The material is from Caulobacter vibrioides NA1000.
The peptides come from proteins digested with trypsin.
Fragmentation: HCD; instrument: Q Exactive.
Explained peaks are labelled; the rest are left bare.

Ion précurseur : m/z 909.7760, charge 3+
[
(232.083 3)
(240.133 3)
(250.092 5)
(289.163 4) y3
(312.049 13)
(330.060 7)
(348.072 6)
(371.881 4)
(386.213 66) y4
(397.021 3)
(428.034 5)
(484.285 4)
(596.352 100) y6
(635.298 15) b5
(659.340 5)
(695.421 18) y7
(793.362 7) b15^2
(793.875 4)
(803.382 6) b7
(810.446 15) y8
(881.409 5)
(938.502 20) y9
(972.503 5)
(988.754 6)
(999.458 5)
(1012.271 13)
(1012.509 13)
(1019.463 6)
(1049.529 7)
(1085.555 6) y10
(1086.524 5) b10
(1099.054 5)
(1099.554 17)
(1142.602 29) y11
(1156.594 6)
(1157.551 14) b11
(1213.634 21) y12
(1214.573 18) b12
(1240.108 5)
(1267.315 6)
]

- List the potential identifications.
  #1 SPMYRPAPDAAGWNAGFQDVPLPGGR - secure, 99%

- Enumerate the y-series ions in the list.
  y3, y4, y6, y7, y8, y9, y10, y11 and y12.

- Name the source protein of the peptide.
  Penicillin-binding protein (CCNA_02190, A0A0H3CA22), residues 378 to 403.

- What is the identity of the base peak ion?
  m/z 596.352 = y6; the last 6 residues (PLPGGR), charge 1+.